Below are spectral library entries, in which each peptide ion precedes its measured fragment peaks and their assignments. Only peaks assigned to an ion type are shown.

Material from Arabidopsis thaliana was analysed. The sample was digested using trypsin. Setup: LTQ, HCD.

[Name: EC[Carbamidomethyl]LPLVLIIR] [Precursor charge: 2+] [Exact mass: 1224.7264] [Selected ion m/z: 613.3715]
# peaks
(102.055,45) = a(1), (175.118,115) = y(1), (262.085,57) = a(2), (272.069,330) = b(2)-H2O, (288.203,36) = y(2), (290.079,461) = b(2), (310.212,62) = internal PLV, (385.153,70) = b(3)-H2O,
(401.287,73) = y(3), (403.165,37) = b(3), (412.292,160) = y(7)^2+, (423.296,35) = internal LPLV, (482.206,29) = b(4)-H2O, (514.369,175) = y(4), (536.378,42) = internal PLVLI, (726.522,101) = y(6),
(823.575,999) = y(7), (936.659,150) = y(8)
Conf.: 99%